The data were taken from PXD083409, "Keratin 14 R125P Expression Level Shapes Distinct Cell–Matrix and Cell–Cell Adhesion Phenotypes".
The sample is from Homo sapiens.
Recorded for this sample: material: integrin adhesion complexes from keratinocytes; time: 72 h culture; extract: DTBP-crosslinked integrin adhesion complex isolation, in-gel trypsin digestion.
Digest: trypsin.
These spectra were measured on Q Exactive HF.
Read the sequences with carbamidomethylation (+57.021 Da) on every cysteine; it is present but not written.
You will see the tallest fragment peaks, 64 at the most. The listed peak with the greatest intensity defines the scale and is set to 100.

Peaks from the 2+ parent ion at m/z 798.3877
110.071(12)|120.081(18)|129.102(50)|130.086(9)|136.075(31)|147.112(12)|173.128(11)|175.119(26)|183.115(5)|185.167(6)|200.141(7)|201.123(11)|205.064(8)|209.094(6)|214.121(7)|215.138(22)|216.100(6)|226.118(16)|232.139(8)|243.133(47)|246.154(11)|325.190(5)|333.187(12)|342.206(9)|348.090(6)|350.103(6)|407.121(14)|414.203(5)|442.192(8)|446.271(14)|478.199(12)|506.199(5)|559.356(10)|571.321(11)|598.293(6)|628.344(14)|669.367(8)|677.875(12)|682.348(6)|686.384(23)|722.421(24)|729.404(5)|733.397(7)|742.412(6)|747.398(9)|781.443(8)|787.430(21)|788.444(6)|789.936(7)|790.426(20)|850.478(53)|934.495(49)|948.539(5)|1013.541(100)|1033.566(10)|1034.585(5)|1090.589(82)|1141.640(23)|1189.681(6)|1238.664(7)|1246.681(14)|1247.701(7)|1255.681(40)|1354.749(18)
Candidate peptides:
1) SDM(ox)GVGVFTPTIEAR [high]
Modified residues: oxidation on M3; Mass error: -3.3 ppm; Bond coverage: 9 of 14; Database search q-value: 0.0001; From protein: Receptor-type tyrosine-protein phosphatase F (PTPRF, P10586); Organism: Homo sapiens
What each peak is: 1090.589 = y10; 934.495 = y8; 175.119 = y1; 686.384 = y6; 787.430 = y7; 120.081 = F immonium; 407.121 = b4; 1246.681 = y12; 478.199 = a5; 246.154 = y2; 571.321 = y5-H2O; 1033.566 = y9; 669.367 = y6-NH3; 442.192 = b5-CH4SO; 350.103 = b3; 506.199 = b5